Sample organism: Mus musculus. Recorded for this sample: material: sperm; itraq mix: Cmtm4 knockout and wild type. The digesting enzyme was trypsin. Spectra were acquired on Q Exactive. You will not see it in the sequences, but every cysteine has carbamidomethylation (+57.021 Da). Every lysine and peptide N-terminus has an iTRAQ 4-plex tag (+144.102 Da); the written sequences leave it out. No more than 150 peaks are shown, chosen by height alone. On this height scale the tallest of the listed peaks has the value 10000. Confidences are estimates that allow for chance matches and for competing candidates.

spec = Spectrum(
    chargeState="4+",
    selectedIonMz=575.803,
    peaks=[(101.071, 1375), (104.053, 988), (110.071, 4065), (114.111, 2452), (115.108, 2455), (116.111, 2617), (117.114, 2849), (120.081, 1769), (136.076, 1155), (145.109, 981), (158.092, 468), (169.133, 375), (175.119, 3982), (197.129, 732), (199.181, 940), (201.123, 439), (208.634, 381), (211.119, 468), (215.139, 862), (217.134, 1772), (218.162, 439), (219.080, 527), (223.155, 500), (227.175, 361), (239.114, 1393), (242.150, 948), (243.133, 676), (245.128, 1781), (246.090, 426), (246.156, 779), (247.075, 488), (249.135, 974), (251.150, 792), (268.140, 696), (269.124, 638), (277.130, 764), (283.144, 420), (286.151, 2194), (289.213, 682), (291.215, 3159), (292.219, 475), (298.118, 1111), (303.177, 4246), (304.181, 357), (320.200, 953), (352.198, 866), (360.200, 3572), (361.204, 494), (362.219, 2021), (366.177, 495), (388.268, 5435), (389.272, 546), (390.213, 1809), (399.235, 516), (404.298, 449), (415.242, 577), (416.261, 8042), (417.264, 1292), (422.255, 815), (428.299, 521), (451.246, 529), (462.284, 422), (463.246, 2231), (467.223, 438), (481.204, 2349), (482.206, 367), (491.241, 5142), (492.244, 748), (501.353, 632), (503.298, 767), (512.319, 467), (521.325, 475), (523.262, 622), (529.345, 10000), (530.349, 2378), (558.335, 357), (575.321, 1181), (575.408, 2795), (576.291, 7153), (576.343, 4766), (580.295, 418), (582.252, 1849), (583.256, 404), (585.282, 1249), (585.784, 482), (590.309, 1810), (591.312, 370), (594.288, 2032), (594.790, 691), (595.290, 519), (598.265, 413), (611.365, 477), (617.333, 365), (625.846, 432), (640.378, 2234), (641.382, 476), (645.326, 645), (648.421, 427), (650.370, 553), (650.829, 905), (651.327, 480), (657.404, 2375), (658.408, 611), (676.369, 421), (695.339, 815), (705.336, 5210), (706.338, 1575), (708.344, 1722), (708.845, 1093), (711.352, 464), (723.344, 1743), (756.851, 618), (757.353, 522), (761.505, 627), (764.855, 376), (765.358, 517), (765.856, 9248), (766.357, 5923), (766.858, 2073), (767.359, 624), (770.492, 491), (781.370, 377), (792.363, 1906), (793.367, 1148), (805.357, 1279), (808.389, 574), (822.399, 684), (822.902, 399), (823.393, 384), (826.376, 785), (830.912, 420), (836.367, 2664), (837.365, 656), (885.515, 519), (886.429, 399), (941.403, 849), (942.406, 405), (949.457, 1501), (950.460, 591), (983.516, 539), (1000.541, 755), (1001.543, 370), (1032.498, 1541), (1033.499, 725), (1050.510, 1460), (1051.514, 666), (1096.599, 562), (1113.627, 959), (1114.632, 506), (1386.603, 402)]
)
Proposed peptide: TNMVDMITHLDDLQLIQR
Estimated probability: 0.99
Modified residues: only the fixed ones
Elemental formula: C95[13C]3H166N27[15N]O31S2
Calculated monoisotopic mass: 2299.1786 Da
Bonds covered: 16 of 17
Protein: B box and SPRY domain-containing protein (Bspry, Q80YW5)
Organism: Mus musculus
Neutral mass: 2299.183 Da
Residues the ladder does not order: M6-I7
Fragment annotation:
- 101.071: imm Q
- 104.053: imm M
- 110.071: imm H
- 114.111: tag reporter
- 115.108: tag reporter
- 116.111: tag reporter
- 117.114: tag reporter
- 145.109: whole tag
- 158.092: y1-NH3
- 175.119: y1
- 197.129: internal-IT-H2O
- 199.181: internal-LI-CO
- 208.634: y3++
- 211.119: internal-TH-CO
- 215.139: internal-IT
- 218.162: a1
- 219.080: internal-DM-CO
- 223.155: internal-HL-CO
- 227.175: internal-LI
- 239.114: internal-TH
- 242.150: internal-LQ
- 246.090: internal-NM
- 246.156: b1
- 247.075: internal-DM
- 251.150: internal-HL
- 286.151: y2-NH3
- 303.177: y2
- 304.181: y2 isotope
- 352.198: internal-ITH
- 360.200: b2
- 361.204: b2 isotope
- 366.177: internal-HLD
- 399.235: y3-NH3
- 416.261: y3
- 417.264: y3 isotope
- 451.246: y11+++
- 463.246: a3
- 467.223: internal-THLD
- 481.204: internal-HLDD
- 482.206: internal-HLDD isotope
- 491.241: b3
- 492.244: b3 isotope
- 512.319: y4-NH3
- 529.345: y4
- 530.349: y4 isotope
- 585.282: b9-H2O++
- 585.784: b9-H2O++ isotope
- 590.309: b4
- 591.312: b4 isotope
- 594.288: b9++
- 594.790: b9++ isotope
- 595.290: b9++ 2nd isotope
- 617.333: y10-NH3++
- 625.846: y10++
- 640.378: y5-NH3
- 641.382: y5-NH3 isotope
- 650.829: b10++
- 651.327: b10++ isotope
- 657.404: y5
- 658.408: y5 isotope
- 676.369: y11++
- 705.336: b5
- 706.338: b5 isotope
- 708.344: b11++
- 708.845: b11++ isotope
- 756.851: b12-H2O++
- 757.353: b12-H2O++ isotope
- 765.856: b12++
- 766.357: b12++ isotope
- 766.858: b12++ 2nd isotope
- 767.359: b12++ 3rd isotope
- 770.492: y6
- 822.399: b13++
- 822.902: b13++ isotope
- 885.515: y7
- 886.429: b14++
- 949.457: b7
- 950.460: b7 isotope
- 983.516: y8-NH3
- 1000.541: y8
- 1001.543: y8 isotope
- 1032.498: b8-H2O
- 1033.499: b8-H2O isotope
- 1050.510: b8
- 1051.514: b8 isotope
- 1096.599: y9-NH3
- 1113.627: y9
- 1114.632: y9 isotope